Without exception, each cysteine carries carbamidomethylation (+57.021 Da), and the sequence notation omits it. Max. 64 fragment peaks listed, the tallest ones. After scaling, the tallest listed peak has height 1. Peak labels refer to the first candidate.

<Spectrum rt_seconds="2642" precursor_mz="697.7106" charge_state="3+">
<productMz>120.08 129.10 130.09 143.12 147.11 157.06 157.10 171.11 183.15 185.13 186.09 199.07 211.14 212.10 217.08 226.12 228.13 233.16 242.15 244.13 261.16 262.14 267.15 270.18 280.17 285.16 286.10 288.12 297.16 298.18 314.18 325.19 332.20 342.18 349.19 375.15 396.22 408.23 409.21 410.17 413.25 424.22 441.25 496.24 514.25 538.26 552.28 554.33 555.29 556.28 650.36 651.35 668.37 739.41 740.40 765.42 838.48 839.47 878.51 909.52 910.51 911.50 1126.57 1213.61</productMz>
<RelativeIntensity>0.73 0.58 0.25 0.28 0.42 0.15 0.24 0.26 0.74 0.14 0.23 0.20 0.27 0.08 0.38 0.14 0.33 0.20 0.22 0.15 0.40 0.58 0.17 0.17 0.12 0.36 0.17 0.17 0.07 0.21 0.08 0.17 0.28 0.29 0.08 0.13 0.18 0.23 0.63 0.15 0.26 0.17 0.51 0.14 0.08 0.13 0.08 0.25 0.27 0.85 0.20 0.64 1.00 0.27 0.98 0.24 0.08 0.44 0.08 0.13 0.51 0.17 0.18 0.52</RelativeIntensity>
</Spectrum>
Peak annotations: 147.11 y_1, 262.14 y_2, 409.21 y_3, 556.28 y_4, 740.40 y_6, 839.47 y_7, 910.51 y_8, 1126.57 y_10, 1213.61 y_11, 157.10 b_2, 285.16 b_3, 342.18 b_4, 441.25 b_5, 554.33 b_6, 668.37 b_7, 765.42 b_8, 878.51 b_9, 130.09 y_1-NH3, 244.13 y_2-H2O, 555.29 y_10-NH3++, 267.15 b_3-H2O, 424.22 b_5-NH3, 650.36 b_7-H2O, 651.35 b_7-NH3, 129.10 a_2, 314.18 a_4, 413.25 a_5, 143.12 AV-CO internal, 171.11 AV internal, 183.15 PL-CO internal, 185.13 AL internal, 186.09 GQ internal, 199.07 SE-H2O internal, 211.14 PL internal, 212.10 NP internal, 217.08 SE internal, 228.13 IN internal, 242.15 AVA internal, 270.18 GVI internal, 280.17 PLS-H2O internal, 288.12 SEA internal, 298.18 PLS internal, 325.19 INP internal, 332.20 ALF internal, 375.15 SSEA internal, 408.23 LFF internal, 410.17 FFN(+0.98) internal, 514.25 PLSSE internal, 120.08 imm F
Peptide candidates:
  VGQGVINPLSSEAVALFFN(+0.98)K, probability 95%
Modified residues: deamidation on N19
Molecular formula: C96H151N23O29
Calculated monoisotopic mass: 2090.1048 Da
Mass error: +2.5 ppm
Explained intensity: 87%
Bond coverage: 16 of 19
Source protein: Scleritin (I1VRM5)
Position in protein: 37-56
Residues whose order the peaks leave open: V1-G2, S11-E12, A15-L16

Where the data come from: Sample source (organism): Corallium rubrum. The proteins had been digested by trypsin. Recorded on Q Exactive HF.